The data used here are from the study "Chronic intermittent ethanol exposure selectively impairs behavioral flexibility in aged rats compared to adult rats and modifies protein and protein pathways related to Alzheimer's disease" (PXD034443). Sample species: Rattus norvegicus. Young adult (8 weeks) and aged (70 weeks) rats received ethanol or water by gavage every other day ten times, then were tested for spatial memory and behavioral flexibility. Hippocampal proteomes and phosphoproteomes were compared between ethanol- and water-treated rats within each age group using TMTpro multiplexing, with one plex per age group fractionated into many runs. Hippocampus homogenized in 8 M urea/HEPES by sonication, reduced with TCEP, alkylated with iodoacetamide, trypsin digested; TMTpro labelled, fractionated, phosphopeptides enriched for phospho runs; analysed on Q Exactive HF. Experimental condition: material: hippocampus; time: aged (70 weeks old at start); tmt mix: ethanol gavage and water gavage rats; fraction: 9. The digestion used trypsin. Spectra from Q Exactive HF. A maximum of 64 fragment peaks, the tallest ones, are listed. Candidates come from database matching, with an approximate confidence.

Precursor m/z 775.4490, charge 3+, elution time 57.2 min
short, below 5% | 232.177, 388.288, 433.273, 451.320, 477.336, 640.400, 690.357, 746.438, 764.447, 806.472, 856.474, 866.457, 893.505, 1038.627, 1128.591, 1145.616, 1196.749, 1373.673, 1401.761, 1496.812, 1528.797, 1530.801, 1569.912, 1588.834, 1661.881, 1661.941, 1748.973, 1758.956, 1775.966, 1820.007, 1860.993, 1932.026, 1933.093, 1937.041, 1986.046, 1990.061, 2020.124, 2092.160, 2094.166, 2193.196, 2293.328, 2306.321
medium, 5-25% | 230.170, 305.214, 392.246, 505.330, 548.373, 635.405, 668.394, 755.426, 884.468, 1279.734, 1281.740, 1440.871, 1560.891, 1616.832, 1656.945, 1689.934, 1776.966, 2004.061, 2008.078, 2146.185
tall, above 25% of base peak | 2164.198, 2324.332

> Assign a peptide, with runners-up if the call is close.
(tmtpro)-SLYSEPFK(tmtpro)ESPK(tmtpro) - 0.99

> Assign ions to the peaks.
451.320 is y1 +K(tmtpro); 548.373 is y2 +P; 635.405 is y3 +S; 764.447 is y4 +E; 1196.749 is y5 +K(tmtpro); 1440.871 is y7 +PF; 1569.912 is y8 +E; 1656.945 is y9 +S; 1820.007 is y10 +Y; 1933.093 is y11 +L; 392.246 is b1 +(tmtpro)-S; 505.330 is b2 +L; 668.394 is b3 +Y; 755.426 is b4 +S; 884.468 is b5 +E; 1128.591 is b7 +PF; 1560.891 is b8 +K(tmtpro); 1689.934 is b9 +E; 1776.966 is b10 +S; 746.438 is y4-H2O; 866.457 is b5-H2O; 1758.956 is b10-H2O; 477.336 is a2; 640.400 is a3; 856.474 is a5; 1661.941 is a9; 1748.973 is a10; 2324.332 is p; 806.472 is int(EPFK(tmtpro)); 893.505 is int(PFK(tmtpro)ES); 305.214 is intact tag

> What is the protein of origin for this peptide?
Microtubule-associated protein 6 (Map6, Q63560), residues 537 to 548.

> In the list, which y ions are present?
y1, y2, y3, y4, y5, y7, y8, y9, y10 and y11.

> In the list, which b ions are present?
b1, b2, b3, b4, b5, b7, b8, b9 and b10.